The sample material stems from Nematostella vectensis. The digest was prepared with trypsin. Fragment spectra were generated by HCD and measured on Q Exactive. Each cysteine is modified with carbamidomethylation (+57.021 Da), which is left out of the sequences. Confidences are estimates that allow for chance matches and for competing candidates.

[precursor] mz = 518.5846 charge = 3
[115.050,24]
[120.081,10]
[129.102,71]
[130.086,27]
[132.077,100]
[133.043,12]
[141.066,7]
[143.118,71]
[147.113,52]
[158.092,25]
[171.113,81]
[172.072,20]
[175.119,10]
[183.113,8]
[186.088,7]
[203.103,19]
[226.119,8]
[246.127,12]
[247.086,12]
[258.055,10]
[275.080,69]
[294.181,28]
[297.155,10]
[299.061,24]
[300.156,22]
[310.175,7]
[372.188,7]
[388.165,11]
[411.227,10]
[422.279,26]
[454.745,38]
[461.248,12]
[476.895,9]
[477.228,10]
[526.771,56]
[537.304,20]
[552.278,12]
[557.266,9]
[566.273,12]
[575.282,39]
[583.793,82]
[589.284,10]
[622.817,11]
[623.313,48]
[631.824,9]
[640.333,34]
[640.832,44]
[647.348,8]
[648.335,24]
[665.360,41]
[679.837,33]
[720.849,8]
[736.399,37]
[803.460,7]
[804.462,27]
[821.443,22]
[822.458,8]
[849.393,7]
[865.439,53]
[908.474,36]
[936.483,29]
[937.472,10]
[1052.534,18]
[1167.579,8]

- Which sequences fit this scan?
  1. NCLNGSSGVQDKFK: 99%

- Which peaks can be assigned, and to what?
  - y1, 147.113
- y2, 294.181
- y3, 422.279
- y4, 537.304
- y5, 665.360
- y7, 821.443
- y7^2, 411.227
- y8, 908.474
- y8^2, 454.745
- y10, 1052.534
- y10^2, 526.771
- y11^2, 583.793
- y12^2, 640.333
- b2, 275.080
- b3, 388.165
- y1-H2O, 129.102
- y1-NH3, 130.086
- y5-H2O, 647.348
- y5-NH3, 648.335
- y11-NH3^2, 575.282
- y12-NH3^2, 631.824
- b2-NH3, 258.055
- a2, 247.086
- internal-NG, 172.072
- internal-QDK, 372.188
- F immonium, 120.081
- C(cam) immonium, 133.043
- y12^2 13C, 640.832

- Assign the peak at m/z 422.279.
  The ion y3 gives the peak at m/z 422.279; it corresponds to the last 3 residues (KFK), charge 1+.

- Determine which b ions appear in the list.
  b2 and b3.

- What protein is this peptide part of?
  Uncharacterized protein (NEMVEDRAFT_v1g244734, A7SEN9), residues 92 to 105.

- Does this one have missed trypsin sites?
  Missed sites: 1, after K12.